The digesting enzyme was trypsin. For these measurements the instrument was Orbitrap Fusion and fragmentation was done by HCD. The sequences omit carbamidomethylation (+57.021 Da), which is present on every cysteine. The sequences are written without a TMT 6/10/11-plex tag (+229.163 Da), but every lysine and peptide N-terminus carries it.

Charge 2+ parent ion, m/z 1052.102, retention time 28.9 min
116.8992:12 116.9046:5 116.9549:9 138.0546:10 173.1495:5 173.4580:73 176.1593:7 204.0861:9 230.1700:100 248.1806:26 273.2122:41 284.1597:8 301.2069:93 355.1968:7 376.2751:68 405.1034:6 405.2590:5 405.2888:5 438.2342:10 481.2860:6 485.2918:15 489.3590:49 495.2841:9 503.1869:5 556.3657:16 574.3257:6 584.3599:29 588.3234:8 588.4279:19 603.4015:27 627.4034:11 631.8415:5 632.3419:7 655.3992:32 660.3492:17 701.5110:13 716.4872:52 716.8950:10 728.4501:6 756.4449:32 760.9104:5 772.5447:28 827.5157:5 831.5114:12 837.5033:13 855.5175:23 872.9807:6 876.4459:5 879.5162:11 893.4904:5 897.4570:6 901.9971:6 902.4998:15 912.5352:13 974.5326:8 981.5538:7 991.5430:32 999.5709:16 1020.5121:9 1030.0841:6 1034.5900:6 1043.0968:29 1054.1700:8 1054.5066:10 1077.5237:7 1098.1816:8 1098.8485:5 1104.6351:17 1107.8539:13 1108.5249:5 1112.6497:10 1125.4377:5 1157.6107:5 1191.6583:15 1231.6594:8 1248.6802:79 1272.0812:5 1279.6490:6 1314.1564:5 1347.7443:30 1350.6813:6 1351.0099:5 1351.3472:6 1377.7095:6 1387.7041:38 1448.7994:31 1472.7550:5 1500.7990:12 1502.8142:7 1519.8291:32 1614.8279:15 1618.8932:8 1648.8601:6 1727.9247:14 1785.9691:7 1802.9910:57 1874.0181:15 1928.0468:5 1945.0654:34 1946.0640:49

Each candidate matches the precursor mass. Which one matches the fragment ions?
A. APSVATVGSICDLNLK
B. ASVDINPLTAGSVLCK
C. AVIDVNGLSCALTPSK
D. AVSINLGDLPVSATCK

The answer is APSVATVGSICDLNLK, option A. Matched fragment ions of the b and y series: 28 for A, 5 for B, 6 for C and 10 for D.

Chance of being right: 0.99
Fragment annotation: whole tag at 230.1700, b1+ at 301.2069, y9+ at 1248.6802, y1+ at 376.2751, y15+ at 1802.9910, y4+ at 716.4872, y2+ at 489.3590, a1+ at 273.2122, b12+ at 1387.7041, b5+ at 655.3992, b6+ at 756.4449, y6+ at 991.5430, y12+ at 1519.8291, y11+ at 1448.7994, y10+ at 1347.7443, prec-H2O++ at 1043.0968, b4+ at 584.3599, y3+ at 603.4015, b7+ at 855.5175, y7+ at 1104.6351, a4+ at 556.3657, b9+ at 999.5709, b3+ at 485.2918, b14+ at 1614.8279, y8+ at 1191.6583, b15+ at 1727.9247, b8+ at 912.5352, b7-H2O+ at 837.5033, y5+ at 831.5114, b13+ at 1500.7990, b10+ at 1112.6497, y9-NH3+ at 1231.6594, int PSV at 284.1597, y13+ at 1618.8932, y12-NH3+ at 1502.8142, b9-H2O+ at 981.5538, y15-NH3+ at 1785.9691, int PSVA at 355.1968, y15++ at 901.9971, a7+ at 827.5157, y15-NH3++ at 893.4904
Likely interfering peptide: NLGLTPMDQGSLMAAK, 2+, precursor 1053.09. Ions: b4+ at 627.4034, b5+ at 728.4501, y8+ at 1034.5900, y11+ at 1377.7095, y14+ at 1648.8601